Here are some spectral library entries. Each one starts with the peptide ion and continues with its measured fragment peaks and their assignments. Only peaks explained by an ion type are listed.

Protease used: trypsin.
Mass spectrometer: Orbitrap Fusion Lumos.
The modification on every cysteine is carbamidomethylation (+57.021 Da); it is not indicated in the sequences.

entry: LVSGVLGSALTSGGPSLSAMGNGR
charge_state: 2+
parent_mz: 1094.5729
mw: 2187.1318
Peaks
185.165:15 <a2>
213.159:12 <b2>
232.140:7 <y2>
244.128:27 <internal VSG>
300.188:6 <b3>
339.201:13 <b4-18>
343.197:7 <internal VSGV>
357.212:50 <b4>
403.203:21 <y4>
456.281:18 <b5>
534.245:14 <y5>
605.282:15 <y6>
692.313:32 <y7>
766.443:7 <b9-18>
784.448:6 <b9>
805.392:7 <y8>
989.482:39 <y10>
1046.501:31 <y11>
1103.523:57 <y12>
1190.554:81 <y13>
1273.593:7 <y14-18>
1291.603:100 <y14>
1404.686:56 <y15>
1475.725:35 <y16>
1562.758:21 <y17>
1601.756:9 <y18-18>
1619.775:76 <y18>
1732.863:34 <y19>
Reliability: confident, 99%

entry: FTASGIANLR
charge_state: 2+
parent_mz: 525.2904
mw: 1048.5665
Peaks
120.081:36 <imm F>
131.081:2 <internal AS-28>
145.096:3 <internal TA-28>
155.081:1 <internal TA-18>
159.076:2 <internal AS>
173.092:3 <internal TA>
175.118:6 <y1>
221.128:35 <a2>
231.112:29 <b2-18>
249.123:16 <b2>
288.203:2 <y2>
302.149:11 <b3-18>
356.707:2 <y7-18^2>
385.219:1 <y3-17>
402.244:3 <y3>
442.750:2 <y9-18^2>
456.253:1 <y4-17>
473.282:24 <y4>
516.284:2 <parent-18^2>
586.366:10 <y5>
643.387:35 <y6>
712.404:3 <y7-18>
730.419:57 <y7>
783.441:6 <y8-18>
801.456:100 <y8>
884.493:2 <y9-18>
902.504:21 <y9>
Reliability: confident, 99%

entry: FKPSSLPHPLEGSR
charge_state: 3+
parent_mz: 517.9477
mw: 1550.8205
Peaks
110.071:3 <imm H>
120.081:7 <imm F>
157.097:3 <internal PS-28>
175.119:2 <y1>
185.092:4 <internal PS>
207.124:4 <internal PH-28>
235.119:10 <internal PH>
254.113:14 <internal PSS-18>
259.143:2 <b2-17>
272.123:14 <internal PSS>
276.170:13 <b2>
319.172:6 <y3>
385.207:6 <internal PSSL>
448.214:5 <y4>
482.259:2 <internal PSSLP>
561.299:5 <y5>
619.319:9 <internal PSSLPH>
641.331:2 <y6-17>
658.351:60 <y6>
795.410:16 <y7>
875.440:2 <y8-17>
892.462:100 <y8>
1005.547:5 <y9>
1092.579:8 <y10>
1161.600:2 <y11-18>
1179.613:22 <y11>
1258.648:5 <y12-18>
1276.661:78 <y12>
1404.759:4 <y13>
Reliability: confident, 99%